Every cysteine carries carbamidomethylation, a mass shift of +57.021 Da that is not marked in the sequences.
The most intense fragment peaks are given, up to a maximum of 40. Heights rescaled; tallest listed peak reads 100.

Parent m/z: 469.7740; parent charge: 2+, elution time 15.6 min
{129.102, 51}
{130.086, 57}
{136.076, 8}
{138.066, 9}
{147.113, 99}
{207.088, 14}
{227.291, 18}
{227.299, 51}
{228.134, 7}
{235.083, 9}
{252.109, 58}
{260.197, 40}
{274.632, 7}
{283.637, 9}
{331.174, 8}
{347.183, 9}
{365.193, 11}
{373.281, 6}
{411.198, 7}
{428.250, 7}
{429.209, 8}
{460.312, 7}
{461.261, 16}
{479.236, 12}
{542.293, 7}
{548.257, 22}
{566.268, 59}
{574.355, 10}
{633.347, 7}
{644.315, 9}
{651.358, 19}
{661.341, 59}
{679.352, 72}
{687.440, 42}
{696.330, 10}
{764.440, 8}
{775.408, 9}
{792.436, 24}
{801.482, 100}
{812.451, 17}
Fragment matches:
- 129.102: y1-18
- 130.086: y1-17
- 147.113: y1
- 228.134: int(NL)
- 235.083: b2-17
- 252.109: b2
- 260.197: y2
- 274.632: b5-18^2
- 283.637: b5^2
- 331.174: b6-18^2
- 347.183: b3-18
- 365.193: b3
- 373.281: y3
- 428.250: int(LNSL)
- 429.209: int(NLNS)
- 460.312: y4
- 461.261: prec-17^2
- 479.236: b4
- 548.257: b5-18
- 566.268: b5
- 574.355: y5
- 651.358: a6
- 661.341: b6-18
- 679.352: b6
- 687.440: y6
- 764.440: a7
- 775.408: b7-17
- 792.436: b7
- 801.482: y7
Leading candidate: HNLNSLIK, probability 0.99
Modified residues: none | Mass error: -1.1 ppm | Explained intensity: 84% | Observed mass: 937.533 Da | Stretches of unproven order: none

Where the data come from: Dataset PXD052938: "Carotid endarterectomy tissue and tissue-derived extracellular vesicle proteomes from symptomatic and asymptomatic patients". Biological source: Homo sapiens. Enzyme: trypsin. MS/MS on Orbitrap Exploris 480, fragmentation by HCD.